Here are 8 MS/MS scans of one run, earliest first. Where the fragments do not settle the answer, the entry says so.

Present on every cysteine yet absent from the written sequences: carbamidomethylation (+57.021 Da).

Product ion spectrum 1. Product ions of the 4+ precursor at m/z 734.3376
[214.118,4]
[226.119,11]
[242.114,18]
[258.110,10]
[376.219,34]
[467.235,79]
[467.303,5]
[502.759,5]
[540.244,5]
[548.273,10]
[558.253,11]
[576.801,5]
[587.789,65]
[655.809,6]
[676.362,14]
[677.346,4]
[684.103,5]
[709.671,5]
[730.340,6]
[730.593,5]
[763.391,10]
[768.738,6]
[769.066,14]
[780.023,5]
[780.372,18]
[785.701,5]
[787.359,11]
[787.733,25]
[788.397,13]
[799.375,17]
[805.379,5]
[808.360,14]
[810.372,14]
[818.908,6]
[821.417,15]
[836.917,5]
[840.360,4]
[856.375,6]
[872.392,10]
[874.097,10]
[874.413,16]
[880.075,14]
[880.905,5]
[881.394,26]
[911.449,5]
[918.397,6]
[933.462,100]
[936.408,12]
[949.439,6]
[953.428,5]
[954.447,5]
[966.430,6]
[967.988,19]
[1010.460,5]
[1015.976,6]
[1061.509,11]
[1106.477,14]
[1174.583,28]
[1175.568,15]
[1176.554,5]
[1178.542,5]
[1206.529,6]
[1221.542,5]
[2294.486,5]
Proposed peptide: unassigned

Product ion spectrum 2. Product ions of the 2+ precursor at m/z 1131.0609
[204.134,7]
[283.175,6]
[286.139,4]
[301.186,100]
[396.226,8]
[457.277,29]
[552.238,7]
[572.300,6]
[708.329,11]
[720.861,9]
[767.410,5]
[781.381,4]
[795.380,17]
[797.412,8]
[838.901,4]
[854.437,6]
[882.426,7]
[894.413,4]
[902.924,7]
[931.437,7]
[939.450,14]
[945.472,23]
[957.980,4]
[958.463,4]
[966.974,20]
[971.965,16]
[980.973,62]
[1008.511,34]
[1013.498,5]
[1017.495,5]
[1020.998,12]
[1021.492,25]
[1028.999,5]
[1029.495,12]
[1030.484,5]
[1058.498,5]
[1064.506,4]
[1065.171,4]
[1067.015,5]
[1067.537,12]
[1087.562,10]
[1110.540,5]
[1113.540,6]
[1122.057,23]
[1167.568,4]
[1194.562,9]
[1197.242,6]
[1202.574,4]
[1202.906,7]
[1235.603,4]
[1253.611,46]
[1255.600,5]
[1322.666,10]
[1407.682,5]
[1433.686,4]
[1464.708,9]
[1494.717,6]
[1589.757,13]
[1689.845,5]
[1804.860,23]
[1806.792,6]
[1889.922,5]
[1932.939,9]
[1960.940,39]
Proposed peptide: GGLGSP(ox)GPKGDKGEPGGPGADGVPGK
P(correct): 70%
Other candidates: something else (30%)
Peak annotations:
mz,ion
301.186,y3
980.973,b23++
1253.611,b14
1960.940,b23
1008.511,y12
457.277,y5
945.472,y21++
1804.860,b21
1122.057,parent-H2O++
971.965,b23-H2O++
939.450,b11
1067.537,b12
1029.495,b24++
1322.666,y15
1194.562,y14
1464.708,b17
1932.939,a23
396.226,internal-P(ox)GPK
797.412,y9
204.134,y2
931.437,b22++
902.924,b21++
1494.717,y17
572.300,y6
283.175,y3-H2O
854.437,y10
1889.922,y21
1017.495,y23++
767.410,b9
1407.682,b16
781.381,b18++
1235.603,b14-H2O
894.413,b21-NH3++

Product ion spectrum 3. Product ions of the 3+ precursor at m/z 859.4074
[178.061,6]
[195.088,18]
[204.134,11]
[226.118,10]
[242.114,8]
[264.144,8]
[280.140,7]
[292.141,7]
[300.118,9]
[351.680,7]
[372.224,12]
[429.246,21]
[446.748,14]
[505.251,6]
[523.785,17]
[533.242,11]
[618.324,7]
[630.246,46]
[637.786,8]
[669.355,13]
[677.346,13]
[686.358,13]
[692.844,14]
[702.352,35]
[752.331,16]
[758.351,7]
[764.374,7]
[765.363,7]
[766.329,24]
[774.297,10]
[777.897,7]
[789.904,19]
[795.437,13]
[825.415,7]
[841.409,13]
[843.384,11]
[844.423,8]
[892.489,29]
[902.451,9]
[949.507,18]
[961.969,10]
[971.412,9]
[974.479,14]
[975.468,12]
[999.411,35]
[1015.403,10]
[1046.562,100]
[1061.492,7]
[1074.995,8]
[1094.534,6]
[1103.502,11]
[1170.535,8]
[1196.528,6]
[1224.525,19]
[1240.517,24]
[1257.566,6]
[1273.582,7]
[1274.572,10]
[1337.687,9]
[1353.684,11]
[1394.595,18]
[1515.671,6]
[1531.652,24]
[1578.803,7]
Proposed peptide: GDRGENGSPGAPGAP(ox)GHPGPP(ox)GPVGPAGK
P(correct): 20%
Other candidates: GDRGENGSPGAP(ox)GAPGHPGPP(ox)GPVGPAGK (15%); something else (65%)
The site of the modification is ambiguous.
Peak annotations under the best match:
mz,ion
1046.562,y12
892.489,y10
429.246,y5
789.904,y18++
949.507,y11
523.785,y12++
446.748,y10++
974.479,y23++
795.437,y9
677.346,y15++
372.224,y4
204.134,y2
1353.684,y15
226.118,internal-PGA
902.451,y21++
242.114,internal-GSP
825.415,y19++
292.141,internal-GHP
1578.803,y18

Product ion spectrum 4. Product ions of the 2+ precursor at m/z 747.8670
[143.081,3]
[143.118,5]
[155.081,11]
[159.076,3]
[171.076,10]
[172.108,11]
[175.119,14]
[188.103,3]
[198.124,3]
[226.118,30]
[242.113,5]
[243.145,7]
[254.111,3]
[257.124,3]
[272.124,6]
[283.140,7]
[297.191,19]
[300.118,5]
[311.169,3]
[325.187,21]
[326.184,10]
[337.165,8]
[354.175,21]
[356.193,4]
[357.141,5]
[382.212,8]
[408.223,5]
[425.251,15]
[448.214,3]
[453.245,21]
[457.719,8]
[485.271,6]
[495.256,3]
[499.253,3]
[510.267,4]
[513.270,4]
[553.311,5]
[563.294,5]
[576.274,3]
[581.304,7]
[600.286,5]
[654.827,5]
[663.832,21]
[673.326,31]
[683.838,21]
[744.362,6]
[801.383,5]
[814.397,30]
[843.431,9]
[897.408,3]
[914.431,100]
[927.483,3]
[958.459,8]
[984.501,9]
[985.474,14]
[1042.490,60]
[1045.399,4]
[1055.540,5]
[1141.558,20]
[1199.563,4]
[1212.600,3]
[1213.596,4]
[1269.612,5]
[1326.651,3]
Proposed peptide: GAPGAVGAP(ox)GPAGATGDR
P(correct): 90%
Other candidates: nothing close
Modified residues: oxidation on P9
Cleavages seen: 12 of 17
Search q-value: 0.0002
Protein: Collagen alpha-2(I) chain (COL1A2, P08123)
Peak annotations:
mz,ion
914.431,y10
1042.490,y12
226.118,b3
354.175,b5
453.245,b6
325.187,internal-PGAV
683.838,y16++
1141.558,y13
425.251,a6
985.474,y11
175.119,y1
155.081,internal-PG
171.076,internal-P(ox)G
326.184,a5
457.719,y10++
283.140,b4
581.304,b8
744.362,y8
242.113,internal-GAP(ox)
801.383,y9
1269.612,y15
563.294,b8-H2O
553.311,a8
510.267,b7
1213.596,y14 13C
143.081,internal-P(ox)G-CO
576.274,y6
897.408,y10-NH3
159.076,internal-TG
1212.600,y14
198.124,a3
448.214,y4

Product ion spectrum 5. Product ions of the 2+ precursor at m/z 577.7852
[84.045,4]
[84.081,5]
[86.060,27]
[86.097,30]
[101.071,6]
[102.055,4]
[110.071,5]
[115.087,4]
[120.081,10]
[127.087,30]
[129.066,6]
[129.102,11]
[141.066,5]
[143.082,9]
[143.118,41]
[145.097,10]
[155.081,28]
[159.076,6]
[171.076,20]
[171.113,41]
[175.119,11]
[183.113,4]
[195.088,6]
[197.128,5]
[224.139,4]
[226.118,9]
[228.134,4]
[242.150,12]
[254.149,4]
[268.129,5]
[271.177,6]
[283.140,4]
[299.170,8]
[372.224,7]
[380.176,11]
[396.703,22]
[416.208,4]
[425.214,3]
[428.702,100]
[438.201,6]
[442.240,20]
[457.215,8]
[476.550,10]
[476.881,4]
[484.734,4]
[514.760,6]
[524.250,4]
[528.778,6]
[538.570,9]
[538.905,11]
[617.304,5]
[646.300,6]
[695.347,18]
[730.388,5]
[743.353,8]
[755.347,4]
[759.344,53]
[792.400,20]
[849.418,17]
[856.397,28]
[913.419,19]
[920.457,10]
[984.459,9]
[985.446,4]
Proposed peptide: GLAGPP(ox)GM(ox)P(ox)GPR
P(correct): 70%
Other candidates: something else (30%)
Peak annotations:
mz,ion
428.702,y8++
759.344,y7
143.118,a2
171.113,b2
127.087,internal-GP-CO
86.097,imm L/I
155.081,internal-GP
856.397,y8
396.703,y8-CH4SO++
792.400,y8-CH4SO
442.240,y4
171.076,internal-P(ox)G
913.419,y9
695.347,y7-CH4SO
849.418,y9-CH4SO
242.150,b3
175.119,y1
380.176,y7++
920.457,y10-CH4SO
984.459,y10
143.082,internal-P(ox)G-CO
226.118,internal-AGP
457.215,y9++
299.170,b4
646.300,y6
271.177,a4
101.071,internal-AG-CO
129.066,internal-AG
268.129,internal-GPP(ox)
224.139,b3-H2O
425.214,y4-NH3

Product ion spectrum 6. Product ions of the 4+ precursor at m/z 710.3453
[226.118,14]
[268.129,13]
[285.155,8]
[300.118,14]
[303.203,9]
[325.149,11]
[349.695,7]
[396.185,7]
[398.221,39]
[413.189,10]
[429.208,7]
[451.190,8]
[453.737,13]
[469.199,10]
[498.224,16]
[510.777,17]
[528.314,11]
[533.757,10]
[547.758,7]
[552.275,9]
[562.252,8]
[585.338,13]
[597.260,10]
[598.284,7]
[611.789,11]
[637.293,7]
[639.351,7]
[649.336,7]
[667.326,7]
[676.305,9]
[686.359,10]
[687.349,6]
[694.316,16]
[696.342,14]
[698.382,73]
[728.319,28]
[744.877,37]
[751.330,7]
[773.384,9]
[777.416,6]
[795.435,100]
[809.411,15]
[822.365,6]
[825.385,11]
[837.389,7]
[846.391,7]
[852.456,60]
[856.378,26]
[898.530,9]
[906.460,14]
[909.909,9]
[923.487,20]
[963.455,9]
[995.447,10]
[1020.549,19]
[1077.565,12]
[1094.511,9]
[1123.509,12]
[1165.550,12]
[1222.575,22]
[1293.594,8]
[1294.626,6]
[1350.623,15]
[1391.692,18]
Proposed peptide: GAP(ox)GEKGEGGPP(ox)GVAGPP(ox)GGSGPAGPP(ox)GPQGVK
P(correct): 35%
Other candidates: something else (65%)
Peak annotations:
mz,ion
795.435,y8
698.382,y7
852.456,y9
398.221,y8++
744.877,y17++
856.378,b10
1222.575,b14
923.487,y10
1020.549,y11
1391.692,y16
510.777,y11++
1350.623,b16
696.342,y16++
226.118,internal-PQ
300.118,internal-P(ox)GE
906.460,y10-NH3
585.338,y6
453.737,y10-NH3++
268.129,internal-GPP(ox)
1123.509,b13
1077.565,y12
611.789,b14++
325.149,internal-GGPP(ox)
528.314,y5
773.384,y18++
552.275,internal-P(ox)GPQGV
303.203,y3
909.909,b22++
562.252,b13++
1293.594,b15
285.155,internal-QGV
349.695,y7++
396.185,internal-P(ox)GPQ
687.349,y16-H2O++

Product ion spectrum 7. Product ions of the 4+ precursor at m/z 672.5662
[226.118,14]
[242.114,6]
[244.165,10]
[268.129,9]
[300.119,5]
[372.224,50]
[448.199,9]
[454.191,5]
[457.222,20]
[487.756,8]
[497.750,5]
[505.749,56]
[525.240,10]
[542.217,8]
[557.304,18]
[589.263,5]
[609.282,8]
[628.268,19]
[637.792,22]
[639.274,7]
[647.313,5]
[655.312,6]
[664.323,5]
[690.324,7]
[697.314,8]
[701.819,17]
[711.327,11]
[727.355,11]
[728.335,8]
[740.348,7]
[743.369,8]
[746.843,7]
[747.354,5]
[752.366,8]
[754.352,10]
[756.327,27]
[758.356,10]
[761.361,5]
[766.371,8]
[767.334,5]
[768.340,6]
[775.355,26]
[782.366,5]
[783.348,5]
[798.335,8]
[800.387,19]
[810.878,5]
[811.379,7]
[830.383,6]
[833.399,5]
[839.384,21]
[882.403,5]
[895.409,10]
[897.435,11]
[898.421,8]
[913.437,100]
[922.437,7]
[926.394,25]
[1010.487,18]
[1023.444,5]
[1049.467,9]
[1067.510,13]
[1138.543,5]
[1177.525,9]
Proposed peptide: GAP(ox)GDRGEP(ox)GPPGPAGFAGPP(ox)GADGQPGAK
P(correct): 65%
Other candidates: something else (35%)
Peak annotations:
mz,ion
913.437,y10
505.749,y11++
372.224,y4
756.327,b8
775.355,b17++
926.394,b10
637.792,b14++
839.384,b19++
457.222,y10++
628.268,internal-P(ox)GDRGE
800.387,y9
557.304,y6
1010.487,y11
701.819,b16++
226.118,internal-QP
1067.510,y12
268.129,internal-P(ox)GP
1177.525,b13
542.217,internal-P(ox)GADGQ
743.369,y8
728.335,a8
811.379,b18++ 13C
830.383,b19-H2O++
242.114,b3
810.878,b18++
300.119,internal-GEP(ox)
589.263,b13++
1138.543,y13
1023.444,b11
747.354,y17-NH3++
454.191,internal-PP(ox)GAD

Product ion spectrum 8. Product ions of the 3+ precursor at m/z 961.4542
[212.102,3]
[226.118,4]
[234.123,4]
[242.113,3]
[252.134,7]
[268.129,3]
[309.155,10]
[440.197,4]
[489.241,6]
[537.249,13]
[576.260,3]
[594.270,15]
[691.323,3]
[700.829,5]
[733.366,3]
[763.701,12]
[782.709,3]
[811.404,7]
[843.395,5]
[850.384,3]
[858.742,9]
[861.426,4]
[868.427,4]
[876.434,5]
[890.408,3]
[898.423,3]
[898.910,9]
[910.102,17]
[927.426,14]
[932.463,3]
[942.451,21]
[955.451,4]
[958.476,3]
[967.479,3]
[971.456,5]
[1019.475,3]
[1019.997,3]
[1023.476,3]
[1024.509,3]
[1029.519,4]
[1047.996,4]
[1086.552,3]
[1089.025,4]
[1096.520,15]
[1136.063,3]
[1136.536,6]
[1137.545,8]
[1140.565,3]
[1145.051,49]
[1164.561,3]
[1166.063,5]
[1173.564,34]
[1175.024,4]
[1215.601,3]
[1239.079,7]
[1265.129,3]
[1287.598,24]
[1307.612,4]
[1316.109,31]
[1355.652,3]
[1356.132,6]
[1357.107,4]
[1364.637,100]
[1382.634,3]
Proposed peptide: GPPGPMGPPGLAGPP(ox)GESGREGAPGAEGSP(ox)GR
P(correct): 70%
Other candidates: something else (30%)
Peak annotations:
mz,ion
1364.637,y30++
1145.051,y25++
1173.564,y26++
1316.109,y29++
1287.598,y28++
942.451,y31+++
910.102,y30+++
594.270,b7
1096.520,y24++
927.426,y20++
537.249,b6
309.155,b4
898.910,y19++
252.134,b3
1239.079,y27++
1136.536,y25-NH3++
489.241,y5
1356.132,y30-NH3++
700.829,y15++
843.395,y9
971.456,y11
234.123,b3-H2O
1047.996,y23++
955.451,parent-H2O+++
1029.519,b12
440.197,internal-PGPMG
226.118,internal-AGP
1307.612,y29-NH3++
1086.552,b13
268.129,internal-GPP(ox)
850.384,y18++
958.476,b11
1164.561,y26-H2O++
1019.475,y22++
691.323,b8
890.408,y19-NH3++
576.260,b7-H2O
1382.634,y15-H2O

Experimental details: The sample was obtained from Homo sapiens. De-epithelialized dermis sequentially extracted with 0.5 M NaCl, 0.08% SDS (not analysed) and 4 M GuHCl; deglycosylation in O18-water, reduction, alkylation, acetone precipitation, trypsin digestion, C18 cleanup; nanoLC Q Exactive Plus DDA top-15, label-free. Experimental condition: material: dermis (de-epithelialized skin); extract: 4 M guanidine hydrochloride (integral ECM fraction). Proteolysis was carried out with trypsin.